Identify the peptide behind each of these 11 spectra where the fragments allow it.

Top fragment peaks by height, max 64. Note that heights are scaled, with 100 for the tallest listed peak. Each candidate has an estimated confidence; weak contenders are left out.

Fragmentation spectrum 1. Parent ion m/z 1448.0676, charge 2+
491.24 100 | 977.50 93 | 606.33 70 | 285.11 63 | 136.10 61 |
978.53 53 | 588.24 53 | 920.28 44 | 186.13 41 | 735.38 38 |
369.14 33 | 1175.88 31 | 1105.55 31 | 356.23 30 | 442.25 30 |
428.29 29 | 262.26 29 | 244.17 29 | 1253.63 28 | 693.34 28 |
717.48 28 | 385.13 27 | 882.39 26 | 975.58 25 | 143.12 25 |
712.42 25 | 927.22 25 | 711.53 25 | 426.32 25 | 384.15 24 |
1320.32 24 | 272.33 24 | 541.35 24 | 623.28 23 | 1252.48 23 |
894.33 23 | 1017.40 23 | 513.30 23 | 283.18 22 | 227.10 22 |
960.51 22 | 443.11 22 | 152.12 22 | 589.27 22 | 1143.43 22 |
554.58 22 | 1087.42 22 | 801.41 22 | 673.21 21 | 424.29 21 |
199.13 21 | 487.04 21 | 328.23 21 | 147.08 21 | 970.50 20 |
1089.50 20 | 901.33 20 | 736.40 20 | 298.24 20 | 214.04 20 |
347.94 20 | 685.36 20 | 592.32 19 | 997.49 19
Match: not identified

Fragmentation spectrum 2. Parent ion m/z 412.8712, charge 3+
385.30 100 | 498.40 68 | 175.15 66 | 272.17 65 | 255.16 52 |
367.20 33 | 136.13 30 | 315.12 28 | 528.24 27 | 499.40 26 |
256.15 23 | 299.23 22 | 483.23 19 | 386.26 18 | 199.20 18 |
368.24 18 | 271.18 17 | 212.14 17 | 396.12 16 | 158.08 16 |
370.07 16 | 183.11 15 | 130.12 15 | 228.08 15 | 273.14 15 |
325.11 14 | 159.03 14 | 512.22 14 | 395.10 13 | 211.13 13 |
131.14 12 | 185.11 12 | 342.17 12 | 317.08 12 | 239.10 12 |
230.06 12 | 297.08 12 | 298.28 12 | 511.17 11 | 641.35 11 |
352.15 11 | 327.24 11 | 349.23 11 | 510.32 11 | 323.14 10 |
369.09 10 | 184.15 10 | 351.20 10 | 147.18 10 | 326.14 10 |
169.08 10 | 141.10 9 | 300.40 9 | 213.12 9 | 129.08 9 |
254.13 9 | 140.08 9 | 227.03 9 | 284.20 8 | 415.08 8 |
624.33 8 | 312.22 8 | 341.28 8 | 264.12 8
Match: SAS(+79.97)ADNLILPR
Chance of being right: 60%
Also possible: S(+79.97)ASADNLILPR (prob. 40%)
Peak annotations (top candidate):
ion	m/z
b2-H2O	141.10
y1	175.15
b3-H3PO4	228.08
y2	272.17
b4-H3PO4	299.23
y3-H2O	367.20
y3	385.30
y3 iso1	386.26
b9 2+ or b10-H3PO4 2+	483.23
y4	498.40
y4 iso1	499.40
b5	512.22

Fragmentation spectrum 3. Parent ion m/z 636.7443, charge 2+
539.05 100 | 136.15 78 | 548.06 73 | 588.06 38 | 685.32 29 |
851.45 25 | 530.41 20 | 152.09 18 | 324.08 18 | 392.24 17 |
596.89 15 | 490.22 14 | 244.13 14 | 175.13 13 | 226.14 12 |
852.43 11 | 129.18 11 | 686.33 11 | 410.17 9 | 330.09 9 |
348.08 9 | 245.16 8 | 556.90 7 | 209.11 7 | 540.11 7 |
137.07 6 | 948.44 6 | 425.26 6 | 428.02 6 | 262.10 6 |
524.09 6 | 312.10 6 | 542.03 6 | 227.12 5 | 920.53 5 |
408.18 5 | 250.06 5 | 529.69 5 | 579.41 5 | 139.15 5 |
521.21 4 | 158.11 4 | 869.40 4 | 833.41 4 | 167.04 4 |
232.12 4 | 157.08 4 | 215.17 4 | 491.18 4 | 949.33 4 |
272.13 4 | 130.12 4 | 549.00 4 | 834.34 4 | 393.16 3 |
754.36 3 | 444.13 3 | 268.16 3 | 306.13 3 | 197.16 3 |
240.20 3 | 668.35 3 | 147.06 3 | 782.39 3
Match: RS(+79.97)PS(+79.97)PYYSR
Chance of being right: 90%
Also possible: RS(+79.97)PSPY(+79.97)YSR (prob. 5%)
Theoretical neutral mass: 1271.4737 Da
Peak annotations (top candidate):
ion	m/z
a1	129.18
imm. Y	136.15
y1-H2O	157.08
y1-NH3	158.11
y1	175.13
b2-H3PO4	226.14
y2-H2O	244.13
y2	262.10
b2-H2O	306.13
b2	324.08
y3-NH3	408.18
y3	425.26
b4-H3PO4	490.22
b4-H3PO4 iso1	491.18
y5 or b5	685.32
y6-H3PO4	754.36
y7-H3PO4	851.45

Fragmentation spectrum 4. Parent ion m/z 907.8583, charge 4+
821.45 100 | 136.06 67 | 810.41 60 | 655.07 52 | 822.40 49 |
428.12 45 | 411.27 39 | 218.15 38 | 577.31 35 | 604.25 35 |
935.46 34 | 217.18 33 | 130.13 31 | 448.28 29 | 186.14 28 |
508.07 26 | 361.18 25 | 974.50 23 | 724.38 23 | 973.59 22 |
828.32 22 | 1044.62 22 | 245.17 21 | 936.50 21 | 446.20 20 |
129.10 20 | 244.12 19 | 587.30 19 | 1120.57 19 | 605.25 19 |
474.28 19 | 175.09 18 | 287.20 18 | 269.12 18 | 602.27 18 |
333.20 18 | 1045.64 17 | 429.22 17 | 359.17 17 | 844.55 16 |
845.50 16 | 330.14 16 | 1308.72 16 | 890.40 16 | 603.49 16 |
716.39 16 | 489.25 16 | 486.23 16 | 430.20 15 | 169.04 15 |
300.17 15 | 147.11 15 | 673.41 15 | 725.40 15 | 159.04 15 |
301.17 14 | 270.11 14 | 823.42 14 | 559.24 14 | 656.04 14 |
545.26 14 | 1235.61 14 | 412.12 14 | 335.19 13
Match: unidentified

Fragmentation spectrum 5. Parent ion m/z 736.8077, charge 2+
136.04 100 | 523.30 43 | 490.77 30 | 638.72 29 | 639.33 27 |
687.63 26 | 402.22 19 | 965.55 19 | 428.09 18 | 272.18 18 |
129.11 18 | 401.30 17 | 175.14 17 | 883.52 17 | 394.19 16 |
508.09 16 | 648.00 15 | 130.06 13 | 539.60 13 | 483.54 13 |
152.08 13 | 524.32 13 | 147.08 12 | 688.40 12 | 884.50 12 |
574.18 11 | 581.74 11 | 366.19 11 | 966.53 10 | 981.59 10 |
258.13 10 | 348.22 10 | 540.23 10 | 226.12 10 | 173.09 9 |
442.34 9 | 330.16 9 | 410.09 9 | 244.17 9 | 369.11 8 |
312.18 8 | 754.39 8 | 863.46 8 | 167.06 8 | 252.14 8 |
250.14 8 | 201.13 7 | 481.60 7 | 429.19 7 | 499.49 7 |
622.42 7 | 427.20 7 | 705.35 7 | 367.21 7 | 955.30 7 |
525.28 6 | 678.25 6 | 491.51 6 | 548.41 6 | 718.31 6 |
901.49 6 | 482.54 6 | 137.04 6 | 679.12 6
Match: GGLS(+79.97)PPGHS(+79.97)PGPPR
Chance of being right: 99%
Theoretical neutral mass: 1471.6010 Da
Peak annotations:
ion	m/z
y1	175.14
y2	272.18
y3	369.11
b5-H3PO4	394.19
y10-H3PO4 2+	490.77
y5	523.30
y5 iso1	524.32
b7-H3PO4	548.41
y9-H3PO4	883.52
y9	981.59

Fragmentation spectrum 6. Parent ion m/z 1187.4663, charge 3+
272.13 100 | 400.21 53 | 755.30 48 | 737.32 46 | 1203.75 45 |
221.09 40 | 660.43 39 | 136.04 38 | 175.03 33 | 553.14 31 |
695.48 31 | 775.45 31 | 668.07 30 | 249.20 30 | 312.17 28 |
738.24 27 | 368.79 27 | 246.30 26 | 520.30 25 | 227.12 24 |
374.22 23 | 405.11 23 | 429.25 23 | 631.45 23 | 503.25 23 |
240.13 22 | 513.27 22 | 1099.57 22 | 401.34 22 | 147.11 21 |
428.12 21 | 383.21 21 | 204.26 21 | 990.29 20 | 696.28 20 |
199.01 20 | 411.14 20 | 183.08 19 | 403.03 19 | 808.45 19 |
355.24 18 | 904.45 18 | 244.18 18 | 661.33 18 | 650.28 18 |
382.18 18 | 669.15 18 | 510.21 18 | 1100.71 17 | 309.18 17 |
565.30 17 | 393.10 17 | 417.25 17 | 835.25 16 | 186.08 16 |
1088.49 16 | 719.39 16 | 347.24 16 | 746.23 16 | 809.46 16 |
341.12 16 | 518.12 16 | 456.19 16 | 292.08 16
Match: not identified

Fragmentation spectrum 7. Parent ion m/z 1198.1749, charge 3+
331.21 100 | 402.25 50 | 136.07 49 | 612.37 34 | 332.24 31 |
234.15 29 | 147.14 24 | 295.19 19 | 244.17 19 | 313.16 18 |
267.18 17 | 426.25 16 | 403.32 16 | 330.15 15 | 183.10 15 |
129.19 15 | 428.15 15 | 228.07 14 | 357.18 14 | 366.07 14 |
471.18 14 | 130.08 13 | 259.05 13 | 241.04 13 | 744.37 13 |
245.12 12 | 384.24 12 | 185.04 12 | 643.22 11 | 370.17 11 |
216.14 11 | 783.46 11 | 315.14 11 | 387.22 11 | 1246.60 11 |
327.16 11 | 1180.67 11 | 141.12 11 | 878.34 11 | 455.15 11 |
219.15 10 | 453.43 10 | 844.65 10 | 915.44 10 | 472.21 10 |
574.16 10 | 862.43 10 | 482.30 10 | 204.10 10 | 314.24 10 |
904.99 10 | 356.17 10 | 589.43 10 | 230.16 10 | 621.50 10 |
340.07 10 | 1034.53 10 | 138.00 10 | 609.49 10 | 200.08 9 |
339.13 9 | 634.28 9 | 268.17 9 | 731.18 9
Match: none found

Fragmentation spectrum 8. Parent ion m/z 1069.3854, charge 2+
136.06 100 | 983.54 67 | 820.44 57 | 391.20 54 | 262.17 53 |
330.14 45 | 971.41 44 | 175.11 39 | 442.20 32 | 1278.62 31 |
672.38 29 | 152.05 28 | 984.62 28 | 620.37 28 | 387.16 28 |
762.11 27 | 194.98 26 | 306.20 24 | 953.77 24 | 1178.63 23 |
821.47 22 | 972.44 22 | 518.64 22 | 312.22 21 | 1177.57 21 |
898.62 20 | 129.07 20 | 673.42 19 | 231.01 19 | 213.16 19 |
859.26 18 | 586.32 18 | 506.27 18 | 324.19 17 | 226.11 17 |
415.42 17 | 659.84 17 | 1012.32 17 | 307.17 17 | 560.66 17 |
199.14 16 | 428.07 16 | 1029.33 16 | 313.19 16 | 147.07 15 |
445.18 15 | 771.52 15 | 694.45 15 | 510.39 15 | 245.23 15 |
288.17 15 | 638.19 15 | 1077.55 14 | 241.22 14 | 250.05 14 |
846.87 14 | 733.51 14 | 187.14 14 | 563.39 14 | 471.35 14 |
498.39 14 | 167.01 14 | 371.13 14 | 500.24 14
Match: DSDS(+79.97)MEDTGHYSINDESR
Chance of being right: 50%
Also possible: DS(+79.97)DSMEDTGHYSINDESR (prob. 45%)
Peak annotations (top candidate):
ion	m/z
imm. Y	136.06
a2 or y1	175.11
y2	262.17
b4-H3PO4	387.16
y3	391.20
y4	506.27
y5	620.37
y6	733.51
y7	820.44
y7 iso1	821.47
y8	983.54
y8 iso1	984.62
y10	1177.57
y11	1278.62

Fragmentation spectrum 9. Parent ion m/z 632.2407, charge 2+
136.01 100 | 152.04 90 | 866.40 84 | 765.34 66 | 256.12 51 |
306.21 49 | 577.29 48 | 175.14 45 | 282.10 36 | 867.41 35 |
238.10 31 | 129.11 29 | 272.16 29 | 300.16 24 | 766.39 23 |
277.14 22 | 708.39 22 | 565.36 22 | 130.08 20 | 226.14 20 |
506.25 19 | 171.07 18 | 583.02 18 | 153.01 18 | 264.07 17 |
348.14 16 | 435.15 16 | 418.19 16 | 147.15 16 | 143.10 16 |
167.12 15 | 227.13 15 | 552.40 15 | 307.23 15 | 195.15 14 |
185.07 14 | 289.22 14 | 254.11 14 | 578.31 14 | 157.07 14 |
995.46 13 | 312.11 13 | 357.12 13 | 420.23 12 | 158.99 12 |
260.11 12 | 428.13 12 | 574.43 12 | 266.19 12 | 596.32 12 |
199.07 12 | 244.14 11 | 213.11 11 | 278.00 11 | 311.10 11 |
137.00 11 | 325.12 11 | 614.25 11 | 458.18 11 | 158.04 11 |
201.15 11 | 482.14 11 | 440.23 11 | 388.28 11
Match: S(+79.97)TETGMAAEMR
Chance of being right: 60%
Also possible: ST(+79.97)ETGMAAEMR (prob. 35%)
Peak annotations (top candidate):
ion	m/z
b2-H3PO4	171.07
y1	175.14
y5 2+ or y2-NH3	289.22
b3-H3PO4	300.16
y2	306.21
y3-NH3	418.19
y3	435.15
b5-H3PO4	458.18
y4	506.25
y5	577.29
y5 iso1	578.31
y6	708.39
y7	765.34
y7 iso1	766.39
y8	866.40
y8 iso1	867.41
y9	995.46

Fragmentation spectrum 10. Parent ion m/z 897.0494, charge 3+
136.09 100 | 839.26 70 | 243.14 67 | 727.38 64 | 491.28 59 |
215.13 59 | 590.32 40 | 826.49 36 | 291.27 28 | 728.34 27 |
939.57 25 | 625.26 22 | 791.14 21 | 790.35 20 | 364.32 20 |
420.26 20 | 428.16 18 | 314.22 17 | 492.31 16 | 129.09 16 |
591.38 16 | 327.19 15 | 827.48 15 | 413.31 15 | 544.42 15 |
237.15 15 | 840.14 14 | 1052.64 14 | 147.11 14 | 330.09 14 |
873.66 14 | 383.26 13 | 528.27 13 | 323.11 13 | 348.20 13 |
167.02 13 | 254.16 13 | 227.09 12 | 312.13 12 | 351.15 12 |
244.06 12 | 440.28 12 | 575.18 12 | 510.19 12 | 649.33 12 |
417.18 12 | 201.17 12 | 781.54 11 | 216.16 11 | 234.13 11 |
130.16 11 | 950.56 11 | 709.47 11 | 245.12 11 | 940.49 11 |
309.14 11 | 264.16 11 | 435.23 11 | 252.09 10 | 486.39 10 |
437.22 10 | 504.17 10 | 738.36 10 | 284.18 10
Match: LEASYS(+79.97)DS(+79.97)PPGEEDLLVHVAEGSK
Chance of being right: 40%
Also possible: LEAS(+79.97)YSDS(+79.97)PPGEEDLLVHVAEGSK (prob. 40%); LEASY(+79.97)SDS(+79.97)PPGEEDLLVHVAEGSK (prob. 10%)
Peak annotations (top candidate):
ion	m/z
imm. Y	136.09
y1	147.11
a2	215.13
y2	234.13
b2	243.14
y3	291.27
b3	314.22
y7 2+	364.32
b4-H2O	383.26
y4	420.26
y5	491.28
y5 iso1	492.31
y6	590.32
y6 iso1	591.38
y19 3+ or y7-H2O	709.47
y7	727.38
y7 iso1	728.34
y15 2+	790.35
y8	826.49
y8 iso1	827.48
y16 2+	839.26
y17-H3PO4 2+	873.66
y9	939.57
y9 iso1	940.49
y10	1052.64

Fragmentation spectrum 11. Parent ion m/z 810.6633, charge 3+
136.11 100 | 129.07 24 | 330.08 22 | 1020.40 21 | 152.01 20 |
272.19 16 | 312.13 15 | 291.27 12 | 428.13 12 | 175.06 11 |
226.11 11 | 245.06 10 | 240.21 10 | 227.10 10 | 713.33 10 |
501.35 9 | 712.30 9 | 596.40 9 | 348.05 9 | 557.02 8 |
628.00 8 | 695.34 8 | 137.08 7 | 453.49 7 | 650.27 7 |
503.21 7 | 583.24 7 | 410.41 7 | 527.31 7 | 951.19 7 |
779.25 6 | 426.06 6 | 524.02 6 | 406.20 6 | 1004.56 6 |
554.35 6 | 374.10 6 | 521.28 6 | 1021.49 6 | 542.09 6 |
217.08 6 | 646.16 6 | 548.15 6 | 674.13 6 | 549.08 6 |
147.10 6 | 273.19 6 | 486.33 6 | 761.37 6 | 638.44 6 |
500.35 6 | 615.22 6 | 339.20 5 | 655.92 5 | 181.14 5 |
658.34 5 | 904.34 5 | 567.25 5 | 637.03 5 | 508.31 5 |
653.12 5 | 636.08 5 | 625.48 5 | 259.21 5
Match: EDEEKPKIEDVGS(+79.97)DEEDDSGK
Chance of being right: 99%
Theoretical neutral mass: 2428.9643 Da
Peak annotations:
ion	m/z
y1-H2O	129.07
y1	147.10
a2	217.08
b2	245.06
y3	291.27
b3	374.10
y4	406.20
y5	521.28
y6	650.27
y7-H2O	761.37

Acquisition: The analysed material came from Mus musculus. Instrument for these spectra: Orbitrap Fusion Lumos. Fragment tolerance: 0.5 m/z.